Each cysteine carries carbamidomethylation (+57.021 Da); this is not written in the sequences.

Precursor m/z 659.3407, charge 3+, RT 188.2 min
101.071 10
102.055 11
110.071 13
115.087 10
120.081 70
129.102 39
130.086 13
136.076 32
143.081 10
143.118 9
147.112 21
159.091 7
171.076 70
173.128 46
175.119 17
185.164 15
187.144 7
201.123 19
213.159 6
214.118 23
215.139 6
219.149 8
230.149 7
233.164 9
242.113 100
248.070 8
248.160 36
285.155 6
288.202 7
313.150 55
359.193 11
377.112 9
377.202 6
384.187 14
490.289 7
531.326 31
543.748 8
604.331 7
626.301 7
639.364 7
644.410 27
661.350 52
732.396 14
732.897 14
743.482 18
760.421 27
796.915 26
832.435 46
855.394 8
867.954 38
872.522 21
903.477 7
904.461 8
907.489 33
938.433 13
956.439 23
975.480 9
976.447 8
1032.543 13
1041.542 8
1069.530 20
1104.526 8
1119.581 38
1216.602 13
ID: [Acetyl]-GAAAAEADRTLFVGNLETK (confident, 99%)
Modified residues: acetylation on the N-terminus; Precursor mass error: -0.4 ppm; Share of listed intensity explained: 67%; Protein match: RNA-binding protein 7 (RBM7, Q9Y580); Order taken from the database: G1-A2, A7-D8
Ions assigned:
* 147.112 = y1
* 248.160 = y2
* 377.202 = y3
* 490.289 = y4
* 604.331 = y5
* 661.350 = y6
* 760.421 = y7
* 907.489 = y8
* 639.364 = y11^2
* 732.396 = y13^2
* 796.915 = y14^2
* 832.435 = y15^2
* 867.954 = y16^2
* 903.477 = y17^2
* 171.076 = b2
* 242.113 = b3
* 313.150 = b4
* 384.187 = b5
* 855.394 = b9
* 956.439 = b10
* 1069.530 = b11
* 1216.602 = b12
* 129.102 = y1-H2O
* 130.086 = y1-NH3
* 230.149 = y2-H2O
* 359.193 = y3-H2O
* 938.433 = b10-H2O
* 143.081 = a2
* 214.118 = a3
* 285.155 = a4
* 187.144 = internal TL-CO
* 215.139 = internal TL
* 102.055 = Imm-E
* 120.081 = Imm-F
* 732.897 = y13^2 M+1

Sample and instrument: This sample is of Homo sapiens origin. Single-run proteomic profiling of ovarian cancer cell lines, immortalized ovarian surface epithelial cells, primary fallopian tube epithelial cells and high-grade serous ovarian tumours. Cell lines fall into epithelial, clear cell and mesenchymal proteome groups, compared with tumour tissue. Recorded for this sample: material: cell line; strain: OVCA433. Digestion of the proteins employed trypsin. Fragmentation technique: HCD.